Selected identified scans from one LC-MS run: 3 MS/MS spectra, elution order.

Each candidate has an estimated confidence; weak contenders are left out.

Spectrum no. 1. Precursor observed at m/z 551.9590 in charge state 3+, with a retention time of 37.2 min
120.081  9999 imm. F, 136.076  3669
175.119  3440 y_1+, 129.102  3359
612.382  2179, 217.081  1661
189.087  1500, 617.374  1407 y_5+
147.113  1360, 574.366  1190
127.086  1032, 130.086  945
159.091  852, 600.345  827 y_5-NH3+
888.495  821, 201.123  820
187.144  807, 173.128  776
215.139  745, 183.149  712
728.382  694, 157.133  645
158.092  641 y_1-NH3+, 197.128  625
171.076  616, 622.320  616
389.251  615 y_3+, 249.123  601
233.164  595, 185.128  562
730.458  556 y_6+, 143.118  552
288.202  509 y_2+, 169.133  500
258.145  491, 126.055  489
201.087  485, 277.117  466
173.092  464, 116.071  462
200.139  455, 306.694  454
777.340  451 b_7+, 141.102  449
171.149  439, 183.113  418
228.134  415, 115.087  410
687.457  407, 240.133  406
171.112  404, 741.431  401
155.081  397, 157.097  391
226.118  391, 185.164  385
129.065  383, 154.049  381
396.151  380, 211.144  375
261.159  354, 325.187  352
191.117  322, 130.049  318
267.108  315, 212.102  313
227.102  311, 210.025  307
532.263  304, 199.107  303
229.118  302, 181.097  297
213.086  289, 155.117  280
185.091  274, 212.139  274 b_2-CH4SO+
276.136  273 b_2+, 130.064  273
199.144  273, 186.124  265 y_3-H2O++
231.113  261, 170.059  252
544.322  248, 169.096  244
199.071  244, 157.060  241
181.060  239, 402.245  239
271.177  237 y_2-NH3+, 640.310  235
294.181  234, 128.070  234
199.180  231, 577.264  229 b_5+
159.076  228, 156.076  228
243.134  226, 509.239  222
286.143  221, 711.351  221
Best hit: M(ox)KETAEAFLGK(carb)TIR
P(correct): 0.90
Chemical formula: C71H120N20O23S
Precursor mass error: -0.3 ppm

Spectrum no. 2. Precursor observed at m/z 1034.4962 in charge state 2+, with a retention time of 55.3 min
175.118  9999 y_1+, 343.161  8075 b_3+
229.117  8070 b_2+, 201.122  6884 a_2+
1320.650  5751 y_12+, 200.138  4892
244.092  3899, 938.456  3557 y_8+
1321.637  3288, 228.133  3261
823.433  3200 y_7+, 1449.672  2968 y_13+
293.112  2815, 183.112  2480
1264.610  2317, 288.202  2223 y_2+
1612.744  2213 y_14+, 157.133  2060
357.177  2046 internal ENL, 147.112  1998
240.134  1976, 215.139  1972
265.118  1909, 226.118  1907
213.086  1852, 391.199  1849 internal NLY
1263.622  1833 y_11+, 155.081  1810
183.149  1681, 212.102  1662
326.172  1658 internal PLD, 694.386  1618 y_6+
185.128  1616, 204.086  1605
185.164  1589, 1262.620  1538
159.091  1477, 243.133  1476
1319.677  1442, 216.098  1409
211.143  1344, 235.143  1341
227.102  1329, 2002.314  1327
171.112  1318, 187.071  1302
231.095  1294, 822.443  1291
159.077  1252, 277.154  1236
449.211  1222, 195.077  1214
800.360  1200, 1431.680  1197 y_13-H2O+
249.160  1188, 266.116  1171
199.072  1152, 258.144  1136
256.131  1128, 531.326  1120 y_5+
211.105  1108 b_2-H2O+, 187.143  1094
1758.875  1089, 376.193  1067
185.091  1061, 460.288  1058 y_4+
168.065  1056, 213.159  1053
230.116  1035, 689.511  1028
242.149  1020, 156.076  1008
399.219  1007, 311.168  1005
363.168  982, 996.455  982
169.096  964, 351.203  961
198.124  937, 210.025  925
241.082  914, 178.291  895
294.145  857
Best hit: VENLYEGPLDDQ(deam)YATAIR
P(correct): 0.95
Chemical formula: C91H138N22O33
Precursor mass error: -0.9 ppm

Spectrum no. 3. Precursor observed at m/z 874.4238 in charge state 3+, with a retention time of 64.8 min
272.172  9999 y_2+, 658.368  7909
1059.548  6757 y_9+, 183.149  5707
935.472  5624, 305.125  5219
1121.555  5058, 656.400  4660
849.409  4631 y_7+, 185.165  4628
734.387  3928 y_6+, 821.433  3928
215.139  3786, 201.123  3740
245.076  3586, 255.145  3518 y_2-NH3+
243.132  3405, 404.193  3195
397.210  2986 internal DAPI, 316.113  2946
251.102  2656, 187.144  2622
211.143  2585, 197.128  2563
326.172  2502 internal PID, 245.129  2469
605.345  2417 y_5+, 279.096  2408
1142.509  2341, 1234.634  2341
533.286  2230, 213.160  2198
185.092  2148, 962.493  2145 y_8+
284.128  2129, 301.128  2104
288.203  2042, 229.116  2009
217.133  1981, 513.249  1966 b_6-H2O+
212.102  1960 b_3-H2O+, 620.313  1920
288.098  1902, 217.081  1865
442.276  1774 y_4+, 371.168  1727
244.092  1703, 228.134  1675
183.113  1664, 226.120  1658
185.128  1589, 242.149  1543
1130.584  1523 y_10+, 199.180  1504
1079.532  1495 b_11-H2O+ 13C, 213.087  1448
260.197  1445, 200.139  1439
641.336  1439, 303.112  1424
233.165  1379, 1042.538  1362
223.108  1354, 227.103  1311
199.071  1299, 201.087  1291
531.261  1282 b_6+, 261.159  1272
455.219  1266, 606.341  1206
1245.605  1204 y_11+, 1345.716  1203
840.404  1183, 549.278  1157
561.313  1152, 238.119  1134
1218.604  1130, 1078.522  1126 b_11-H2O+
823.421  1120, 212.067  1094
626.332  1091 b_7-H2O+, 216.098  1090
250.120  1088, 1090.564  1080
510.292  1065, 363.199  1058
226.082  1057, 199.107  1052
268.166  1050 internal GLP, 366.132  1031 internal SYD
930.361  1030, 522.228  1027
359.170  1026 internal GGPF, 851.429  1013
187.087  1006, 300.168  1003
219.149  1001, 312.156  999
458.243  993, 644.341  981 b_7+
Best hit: TAGGPFITTSYDYDAPIDEYGLPR at M+2
P(correct): 0.90
Chemical formula: C119H171N27O40

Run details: Digestion: trypsin. Fragmentation by HCD.